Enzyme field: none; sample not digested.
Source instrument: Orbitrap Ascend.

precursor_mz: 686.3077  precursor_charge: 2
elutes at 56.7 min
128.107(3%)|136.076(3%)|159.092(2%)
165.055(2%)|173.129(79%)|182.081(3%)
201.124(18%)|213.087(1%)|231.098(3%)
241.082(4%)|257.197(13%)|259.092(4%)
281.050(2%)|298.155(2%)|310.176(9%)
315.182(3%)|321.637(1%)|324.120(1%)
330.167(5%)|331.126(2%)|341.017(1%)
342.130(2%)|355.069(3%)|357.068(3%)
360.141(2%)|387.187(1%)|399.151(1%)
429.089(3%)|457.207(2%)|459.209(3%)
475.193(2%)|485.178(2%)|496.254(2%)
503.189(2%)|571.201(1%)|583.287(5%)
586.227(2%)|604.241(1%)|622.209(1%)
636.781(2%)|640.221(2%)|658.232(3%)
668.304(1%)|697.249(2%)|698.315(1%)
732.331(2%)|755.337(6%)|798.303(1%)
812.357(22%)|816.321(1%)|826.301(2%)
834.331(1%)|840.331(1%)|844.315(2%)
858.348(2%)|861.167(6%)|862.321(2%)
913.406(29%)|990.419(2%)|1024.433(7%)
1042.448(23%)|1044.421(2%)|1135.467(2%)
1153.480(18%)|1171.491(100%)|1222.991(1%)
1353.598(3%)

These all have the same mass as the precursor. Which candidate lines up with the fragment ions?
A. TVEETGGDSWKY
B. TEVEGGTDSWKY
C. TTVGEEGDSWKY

TVEETGGDSWKY, listed as A. How many b and y ions does each candidate match? 14 for A, 11 for B and 6 for C.

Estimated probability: 99%
Annotated peaks: imm. Y 136.076; imm. W 159.092; a2+ 173.129; y1+ 182.081; b2+ 201.124; internal-ET-H2O 213.087; internal-ET 231.098; internal-EE-H2O 241.082; internal-EE 259.092; y2+ 310.176; internal-WK 315.182; b3+ 330.167; internal-TGGD 331.126; internal-EET-H2O 342.130; internal-EET 360.141; y8++ 457.207; b4+ 459.209; y3+ 496.254; y4+ 583.287; y5+ 698.315; y6+ 755.337; y7+ 812.357; b9-H2O+ 858.348; y8+ 913.406; y9-H2O+ 1024.433; y9+ 1042.448; b10-H2O+ 1044.421; y10-H2O+ 1153.480; y10+ 1171.491